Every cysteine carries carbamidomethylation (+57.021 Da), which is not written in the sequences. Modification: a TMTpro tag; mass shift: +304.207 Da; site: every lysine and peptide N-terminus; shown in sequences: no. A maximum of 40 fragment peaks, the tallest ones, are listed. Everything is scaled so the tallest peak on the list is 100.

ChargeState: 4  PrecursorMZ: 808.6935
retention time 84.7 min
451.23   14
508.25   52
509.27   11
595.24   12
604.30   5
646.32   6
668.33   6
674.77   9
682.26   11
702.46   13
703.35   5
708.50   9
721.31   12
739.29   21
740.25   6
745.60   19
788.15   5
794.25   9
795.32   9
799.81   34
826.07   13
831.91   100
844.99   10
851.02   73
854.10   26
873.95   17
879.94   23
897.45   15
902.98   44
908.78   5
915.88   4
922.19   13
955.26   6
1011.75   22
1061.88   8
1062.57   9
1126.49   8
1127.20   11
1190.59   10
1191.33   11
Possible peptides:
  ENKNLQEEISDLTEQLGSSGK (99%)
Mods: only the fixed ones
Theoretical neutral mass: 3230.7452 Da
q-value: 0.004
Protein's organism: Homo sapiens
Residues whose order the peaks leave open: E1-L5, E7-I9, D11-L12, E14-L16
Labelled peaks:
451.23   14 [y1]
508.25   52 [y2]
509.27   11 [y2 iso1]
595.24   12 [y3]
604.30   5 [b5++]
646.32   6 [unknown]
668.33   6 [b6++]
674.77   9 [unknown]
682.26   11 [y4]
702.46   13 [unknown]
703.35   5 [unknown]
708.50   9 [unknown]
721.31   12 [y5-H2O]
739.29   21 [y5]
740.25   6 [y5 iso1]
745.60   19 [unknown]
788.15   5 [unknown]
794.25   9 [unknown]
795.32   9 [unknown]
799.81   34 [unknown]
826.07   13 [unknown]
831.91   100 [unknown]
844.99   10 [unknown]
851.02   73 [unknown]
854.10   26 [b9++]
873.95   17 [unknown]
879.94   23 [unknown]
897.45   15 [b10++]
902.98   44 [unknown]
908.78   5 [unknown]
915.88   4 [unknown]
922.19   13 [unknown]
955.26   6 [unknown]
1011.75   22 [b12++]
1061.88   8 [unknown]
1062.57   9 [b13++]
1126.49   8 [unknown]
1127.20   11 [unknown]
1190.59   10 [b15++ or b5-NH3]
1191.33   11 [unknown]

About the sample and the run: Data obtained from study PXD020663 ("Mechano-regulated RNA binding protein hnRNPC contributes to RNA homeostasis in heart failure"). The specimen is from Homo sapiens. Proteolysis: trypsin. Instrument = Orbitrap Fusion Lumos; fragmentation = CID. Fragments were measured at unit resolution, so match them within 0.5 m/z.